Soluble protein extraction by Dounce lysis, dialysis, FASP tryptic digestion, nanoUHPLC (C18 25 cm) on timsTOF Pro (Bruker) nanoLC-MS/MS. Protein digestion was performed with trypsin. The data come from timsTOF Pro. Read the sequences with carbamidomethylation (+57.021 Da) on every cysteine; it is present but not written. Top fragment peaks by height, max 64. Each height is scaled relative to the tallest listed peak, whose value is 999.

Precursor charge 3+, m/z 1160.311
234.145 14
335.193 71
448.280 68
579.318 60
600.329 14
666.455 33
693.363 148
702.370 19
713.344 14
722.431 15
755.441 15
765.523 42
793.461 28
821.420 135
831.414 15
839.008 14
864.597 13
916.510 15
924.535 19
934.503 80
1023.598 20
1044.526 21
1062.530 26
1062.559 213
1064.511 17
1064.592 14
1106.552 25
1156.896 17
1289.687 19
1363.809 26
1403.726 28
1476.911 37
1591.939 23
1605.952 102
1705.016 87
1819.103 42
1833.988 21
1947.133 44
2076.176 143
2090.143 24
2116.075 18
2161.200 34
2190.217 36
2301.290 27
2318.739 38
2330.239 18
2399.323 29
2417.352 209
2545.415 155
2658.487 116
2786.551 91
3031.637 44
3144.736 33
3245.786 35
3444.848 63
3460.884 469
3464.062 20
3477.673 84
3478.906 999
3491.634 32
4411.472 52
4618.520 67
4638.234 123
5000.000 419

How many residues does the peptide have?
Residue count: 30.

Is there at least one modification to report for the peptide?
No, none.

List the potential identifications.
TKLPLIVVQEELIEVLEENQVQLQNMLTSK 99%

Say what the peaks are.
y2 = 234.145, y3 = 335.193, y4 = 448.280, y5 = 579.318, b6 = 666.455, y6 = 693.363, y12++ = 702.370, b7 = 765.523, y7 = 821.420, y14++ = 831.414, b8 = 864.597, y8 = 934.503, y9 = 1062.559, y11 = 1289.687, b12 = 1363.809, y12 = 1403.726, b13 = 1476.911, b14 = 1605.952, b15 = 1705.016, b17 = 1947.133, b18 = 2076.176, y18 = 2116.075, b19 = 2190.217, b20-NH3 = 2301.290, b21-H2O = 2399.323, b21 = 2417.352, b22 = 2545.415, b23 = 2658.487, b24 = 2786.551, b26 = 3031.637, b27 = 3144.736, b28 = 3245.786, prec = 3478.906

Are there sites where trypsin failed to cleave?
1: after K2.

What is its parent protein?
Dynein beta chain, ciliary (EDS130_LOCUS5098, A0A813T3S5, Adineta ricciae), residues 1476 to 1505; the same sequence is also encoded elsewhere (other genes: 3).

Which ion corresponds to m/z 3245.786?
The m/z 3245.786 peak is b28, meaning the first 28 residues (TKLPLIVVQEELIEVLEENQVQLQNMLT), charge 1+.

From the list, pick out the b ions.
b6, b7, b8, b12, b13, b14, b15, b17, b18, b19, b21, b22, b23, b24, b26, b27 and b28.